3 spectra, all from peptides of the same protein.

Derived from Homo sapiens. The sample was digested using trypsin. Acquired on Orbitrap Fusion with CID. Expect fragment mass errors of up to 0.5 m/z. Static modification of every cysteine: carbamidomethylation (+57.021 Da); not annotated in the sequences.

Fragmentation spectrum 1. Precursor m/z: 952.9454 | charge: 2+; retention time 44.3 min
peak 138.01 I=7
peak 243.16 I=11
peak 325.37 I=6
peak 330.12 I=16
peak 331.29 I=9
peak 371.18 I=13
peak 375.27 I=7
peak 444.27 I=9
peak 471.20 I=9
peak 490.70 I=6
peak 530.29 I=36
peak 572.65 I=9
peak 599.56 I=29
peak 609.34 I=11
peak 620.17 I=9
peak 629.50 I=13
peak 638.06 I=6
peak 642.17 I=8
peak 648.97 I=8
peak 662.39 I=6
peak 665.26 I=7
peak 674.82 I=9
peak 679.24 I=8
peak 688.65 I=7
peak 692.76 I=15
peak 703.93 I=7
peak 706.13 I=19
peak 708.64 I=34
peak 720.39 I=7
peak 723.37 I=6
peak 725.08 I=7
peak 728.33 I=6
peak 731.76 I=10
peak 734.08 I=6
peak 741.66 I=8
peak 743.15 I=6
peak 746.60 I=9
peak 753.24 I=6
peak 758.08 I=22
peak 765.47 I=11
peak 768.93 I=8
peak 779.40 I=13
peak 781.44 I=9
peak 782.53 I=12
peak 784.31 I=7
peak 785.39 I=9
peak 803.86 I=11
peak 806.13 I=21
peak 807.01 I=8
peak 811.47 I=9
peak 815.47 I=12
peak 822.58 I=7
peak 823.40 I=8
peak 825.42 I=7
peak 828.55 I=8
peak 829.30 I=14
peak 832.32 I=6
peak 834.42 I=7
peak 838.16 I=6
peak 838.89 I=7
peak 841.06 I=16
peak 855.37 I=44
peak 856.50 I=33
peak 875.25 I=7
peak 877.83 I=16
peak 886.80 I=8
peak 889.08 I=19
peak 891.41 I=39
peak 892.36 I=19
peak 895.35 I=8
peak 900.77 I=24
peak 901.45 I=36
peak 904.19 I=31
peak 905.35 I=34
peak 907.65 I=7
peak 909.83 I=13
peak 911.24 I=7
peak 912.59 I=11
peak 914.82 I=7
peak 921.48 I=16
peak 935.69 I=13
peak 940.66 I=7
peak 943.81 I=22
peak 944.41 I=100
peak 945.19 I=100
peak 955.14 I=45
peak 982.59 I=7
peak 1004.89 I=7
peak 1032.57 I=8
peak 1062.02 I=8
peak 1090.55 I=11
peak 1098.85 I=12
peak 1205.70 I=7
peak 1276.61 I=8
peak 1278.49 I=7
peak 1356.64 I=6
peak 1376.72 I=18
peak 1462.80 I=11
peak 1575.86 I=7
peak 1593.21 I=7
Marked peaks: 243.16: y2 | 330.12: y3 | 371.18: b3 | 530.29: y5 | 599.56: b5 | 629.50: y6 | 728.33: b6 | 785.39: y8-H2O | 815.47: b7 | 825.42: y16++ | 943.81: precursor-H2O++ | 1090.55: y11 | 1276.61: b12 | 1462.80: b14 | 1575.86: b15
Peptide matches:
* RVDVEESEASSSVSISHS [99%]

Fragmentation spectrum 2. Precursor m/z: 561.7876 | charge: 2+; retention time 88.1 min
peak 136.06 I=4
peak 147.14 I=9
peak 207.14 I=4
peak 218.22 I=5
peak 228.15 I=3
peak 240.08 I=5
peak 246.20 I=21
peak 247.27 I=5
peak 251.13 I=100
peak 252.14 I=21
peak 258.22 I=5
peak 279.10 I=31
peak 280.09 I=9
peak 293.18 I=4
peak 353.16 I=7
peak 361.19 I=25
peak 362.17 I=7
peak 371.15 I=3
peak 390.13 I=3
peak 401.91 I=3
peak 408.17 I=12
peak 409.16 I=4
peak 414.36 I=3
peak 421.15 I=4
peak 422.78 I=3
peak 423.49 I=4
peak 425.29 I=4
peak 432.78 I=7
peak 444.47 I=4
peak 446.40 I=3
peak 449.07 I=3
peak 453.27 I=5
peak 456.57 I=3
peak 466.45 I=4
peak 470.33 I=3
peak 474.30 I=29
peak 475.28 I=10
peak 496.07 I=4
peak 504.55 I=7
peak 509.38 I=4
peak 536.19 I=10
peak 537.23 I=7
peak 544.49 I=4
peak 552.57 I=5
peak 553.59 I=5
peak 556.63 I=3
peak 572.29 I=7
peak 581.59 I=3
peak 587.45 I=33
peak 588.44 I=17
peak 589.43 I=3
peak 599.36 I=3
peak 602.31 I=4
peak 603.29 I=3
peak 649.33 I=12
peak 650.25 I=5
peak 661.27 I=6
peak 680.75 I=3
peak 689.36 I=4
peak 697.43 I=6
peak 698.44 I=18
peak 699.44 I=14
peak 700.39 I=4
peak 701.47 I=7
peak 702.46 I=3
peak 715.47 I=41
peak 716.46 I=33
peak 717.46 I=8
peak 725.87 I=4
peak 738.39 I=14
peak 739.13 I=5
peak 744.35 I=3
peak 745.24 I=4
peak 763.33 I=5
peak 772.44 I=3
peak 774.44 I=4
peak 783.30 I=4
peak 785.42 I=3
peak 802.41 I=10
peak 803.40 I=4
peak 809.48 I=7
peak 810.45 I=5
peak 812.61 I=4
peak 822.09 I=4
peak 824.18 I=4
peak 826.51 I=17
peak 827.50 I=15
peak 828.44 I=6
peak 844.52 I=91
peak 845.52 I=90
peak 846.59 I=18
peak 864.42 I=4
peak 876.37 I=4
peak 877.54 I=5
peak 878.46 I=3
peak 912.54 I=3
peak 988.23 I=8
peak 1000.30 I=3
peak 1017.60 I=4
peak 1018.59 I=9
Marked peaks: 136.06: immonium Y | 147.14: y1 | 228.15: y2-H2O | 246.20: y2 | 251.13: a2 | 279.10: b2 | 361.19: y3 | 362.17: y3 13C | 390.13: b3-H2O | 408.17: b3 | 409.16: b3 13C | 474.30: y4 | 475.28: y4 13C | 536.19: b4 | 587.45: y5 | 588.44: y5 13C | 649.33: b5 | 650.25: b5 13C | 697.43: y6-H2O | 698.44: y6-NH3 | 715.47: y6 | 744.35: b6-H2O | 826.51: y7-H2O | 844.52: y7
Peptide matches:
* DYEQLLDVK [99%]

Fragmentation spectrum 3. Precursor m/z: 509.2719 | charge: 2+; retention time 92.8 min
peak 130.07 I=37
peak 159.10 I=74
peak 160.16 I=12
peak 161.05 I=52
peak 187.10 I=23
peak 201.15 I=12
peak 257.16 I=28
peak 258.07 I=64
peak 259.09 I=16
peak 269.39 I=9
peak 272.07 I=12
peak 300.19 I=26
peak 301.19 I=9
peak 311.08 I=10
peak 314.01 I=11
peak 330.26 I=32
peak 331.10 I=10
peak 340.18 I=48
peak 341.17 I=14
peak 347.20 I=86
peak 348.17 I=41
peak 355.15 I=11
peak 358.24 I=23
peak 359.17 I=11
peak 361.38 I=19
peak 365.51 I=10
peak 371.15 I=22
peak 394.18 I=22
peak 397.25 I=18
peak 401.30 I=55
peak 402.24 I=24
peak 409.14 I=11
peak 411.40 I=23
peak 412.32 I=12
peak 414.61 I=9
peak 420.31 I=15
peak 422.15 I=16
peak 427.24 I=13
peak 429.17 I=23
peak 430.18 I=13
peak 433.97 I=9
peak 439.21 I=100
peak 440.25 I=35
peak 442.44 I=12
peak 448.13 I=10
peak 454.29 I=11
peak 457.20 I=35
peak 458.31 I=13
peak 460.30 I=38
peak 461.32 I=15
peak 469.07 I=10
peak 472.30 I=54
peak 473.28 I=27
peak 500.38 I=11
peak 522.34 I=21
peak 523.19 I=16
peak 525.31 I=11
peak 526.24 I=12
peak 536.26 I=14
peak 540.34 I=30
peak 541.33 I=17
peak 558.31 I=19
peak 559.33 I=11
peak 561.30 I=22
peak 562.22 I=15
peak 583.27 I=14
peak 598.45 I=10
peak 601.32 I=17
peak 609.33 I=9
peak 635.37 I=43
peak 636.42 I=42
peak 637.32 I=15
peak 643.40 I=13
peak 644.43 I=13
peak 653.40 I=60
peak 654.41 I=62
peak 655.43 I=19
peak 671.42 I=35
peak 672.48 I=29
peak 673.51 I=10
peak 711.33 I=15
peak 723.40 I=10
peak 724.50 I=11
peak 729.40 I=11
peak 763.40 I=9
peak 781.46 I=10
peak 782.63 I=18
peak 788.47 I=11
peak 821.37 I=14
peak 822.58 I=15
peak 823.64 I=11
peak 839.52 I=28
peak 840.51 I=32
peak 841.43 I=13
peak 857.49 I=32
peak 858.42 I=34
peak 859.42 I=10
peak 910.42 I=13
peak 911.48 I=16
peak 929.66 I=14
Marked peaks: 159.10: immonium W | 161.05: y2 | 257.16: b3 | 340.18: b4-H2O | 347.20: y3 | 358.24: b4 | 439.21: b5-H2O | 440.25: b5-H2O 13C | 457.20: b5 | 458.31: b5 13C | 460.30: y4 | 461.32: y4 13C | 500.38: precursor-H2O++ | 540.34: b6-H2O | 558.31: b6 | 561.30: y5 | 653.40: b7-H2O | 654.41: b7-NH3 | 655.43: b7-NH3 13C | 671.42: b7 | 857.49: b8 | 911.48: b9-NH3
Peptide matches:
* AGQTVTIWAA [99%]

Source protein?
Lamin-B1 (LMNB1, P20700).

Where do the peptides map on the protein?
DYEQLLDVK (359-367), RVDVEESEASSSVSISHS (418-435), AGQTVTIWAA (492-501).

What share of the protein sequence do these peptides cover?
37 of 586 residues, which is 6%.